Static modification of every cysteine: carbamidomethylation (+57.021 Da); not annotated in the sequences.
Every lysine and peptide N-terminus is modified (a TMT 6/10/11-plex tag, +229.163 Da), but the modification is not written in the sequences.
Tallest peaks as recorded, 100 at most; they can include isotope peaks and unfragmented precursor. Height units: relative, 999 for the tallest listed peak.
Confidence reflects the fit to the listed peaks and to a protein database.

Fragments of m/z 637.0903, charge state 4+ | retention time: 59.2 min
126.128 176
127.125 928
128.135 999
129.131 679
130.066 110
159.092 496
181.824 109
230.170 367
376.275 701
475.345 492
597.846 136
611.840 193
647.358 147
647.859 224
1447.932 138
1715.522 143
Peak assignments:
| m/z | ion |
|---|---|
| 126.128 | tag reporter |
| 127.125 | tag reporter |
| 128.135 | tag reporter |
| 129.131 | tag reporter |
| 159.092 | immonium W |
| 230.170 | tag ion |
| 376.275 | y1 |
| 475.345 | y2 |
| 611.840 | b6^2+ |
| 647.358 | b7^2+ |
| 647.859 | b7^2+ isotope |
Matches:
1. FKTEEEAFSWNNEVK 0.90
Modifications: only the fixed ones | Chemical formula: C108[13C]12H180N23[15N]3O34 | Theoretical neutral mass: 2544.3469 Da | Precursor mass error: -5.8 ppm | Explained intensity: 89% | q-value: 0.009 | Source protein: Alpha-aminoadipic semialdehyde dehydrogenase isoform X1 (aldh7a1, A0AC58GIV1) | Residues: 189-203 | Species: Danio rerio

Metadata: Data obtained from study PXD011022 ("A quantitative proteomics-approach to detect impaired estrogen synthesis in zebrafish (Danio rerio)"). The analysed material came from Danio rerio. Experimental condition: material: testis; time: 21 days exposure. Enzymatic digestion was performed using trypsin. Acquired on Q Exactive.